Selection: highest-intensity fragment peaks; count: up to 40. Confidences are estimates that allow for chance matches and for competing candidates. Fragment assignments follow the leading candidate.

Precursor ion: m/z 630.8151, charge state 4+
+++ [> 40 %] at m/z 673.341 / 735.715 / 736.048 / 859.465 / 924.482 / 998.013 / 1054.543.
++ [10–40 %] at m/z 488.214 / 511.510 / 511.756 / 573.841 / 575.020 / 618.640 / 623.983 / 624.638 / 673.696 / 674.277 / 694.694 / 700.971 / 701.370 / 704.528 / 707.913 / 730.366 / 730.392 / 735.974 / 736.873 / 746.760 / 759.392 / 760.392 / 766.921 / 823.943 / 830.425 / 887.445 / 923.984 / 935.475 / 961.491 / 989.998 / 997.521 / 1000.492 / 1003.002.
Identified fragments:
m/z 488.214: internal PNFE
m/z 674.277: b6
m/z 735.715: y19+++
m/z 736.048: y19+++ isotope
m/z 759.392: y20+++
m/z 766.921: y13++
m/z 823.943: y14++
m/z 859.465: y15++
m/z 923.984: y16++
m/z 924.482: y16++ isotope
m/z 997.521: y17++
m/z 998.013: y17++ isotope
m/z 1054.543: y18++
Sequence: DEAPNFEANTTIGRIRFHDFLG
Posterior probability: 0.90
Molecular formula: C112H166N32O35 | Error: +4.7 ppm | Intensity explained: 55% | Protein: Peroxiredoxin-6 (Prdx6, O08709) | Organism: Mus musculus | Observed mass: 2519.231 Da | Order taken from the database: D1-E2, T10-G22

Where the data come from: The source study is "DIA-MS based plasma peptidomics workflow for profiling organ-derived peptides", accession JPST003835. Species: Mus musculus. Recorded for this sample: material: liver; extract: endogenous peptide extract. No protease was added before measurement. The mass spectrometer used for acquisition was timsTOF HT.